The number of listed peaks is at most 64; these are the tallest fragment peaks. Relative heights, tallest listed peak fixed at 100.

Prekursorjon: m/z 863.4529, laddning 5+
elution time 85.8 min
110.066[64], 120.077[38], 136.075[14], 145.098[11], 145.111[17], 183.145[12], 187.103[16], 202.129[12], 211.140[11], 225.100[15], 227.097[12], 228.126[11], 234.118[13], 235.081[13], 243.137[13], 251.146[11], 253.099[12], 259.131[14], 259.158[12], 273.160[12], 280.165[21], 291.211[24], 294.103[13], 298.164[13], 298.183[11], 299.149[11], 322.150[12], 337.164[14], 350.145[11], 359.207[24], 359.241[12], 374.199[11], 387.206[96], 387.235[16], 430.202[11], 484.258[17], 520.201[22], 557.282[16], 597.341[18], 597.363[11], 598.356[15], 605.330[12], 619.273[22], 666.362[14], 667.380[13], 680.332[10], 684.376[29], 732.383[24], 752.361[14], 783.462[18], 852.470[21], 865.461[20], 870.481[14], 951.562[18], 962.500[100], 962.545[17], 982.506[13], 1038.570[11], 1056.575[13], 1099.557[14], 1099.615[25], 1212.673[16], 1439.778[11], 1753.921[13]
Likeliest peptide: (itraq4)-GGQPLSVSVSVQDLHSITPDHFLEVSGAVIHPLSYQQAR
Confidence: fairly high, 90%
Mods: an iTRAQ 4-plex tag on the N-terminus
Formula: C189[13C]3H302N53[15N]O59
Theoretical neutral mass: 4312.2362 Da
Error: -1.9 ppm
Matched intensity: 39%
Bond coverage: 13 of 38
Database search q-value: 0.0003
Observed mass: 4312.228 Da
Order not fixed by the main ion series: G2-Q3, V9-S10, V11-S26, G27-I30, S34-R39
Peak labels:
- 752.361: y6
- 865.461: y7
- 962.500: y8
- 1099.557: y9
- 1439.778: y13
- 202.129: b1
- 387.206: b3
- 484.258: b4
- 597.341: b5
- 684.376: b6
- 783.462: b7
- 870.481: b8
- 1056.575: b10
- 666.362: b6-H2O
- 852.470: b8-H2O
- 1038.570: b10-H2O
- 359.207: a3
- 350.145: internal-PDH
- 136.075: imm. Y

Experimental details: The sample was taken from Arabidopsis thaliana. Sample details: material: root; fraction: SCX fraction 48. Cleaved with trypsin. The instrument used was TripleTOF 5600.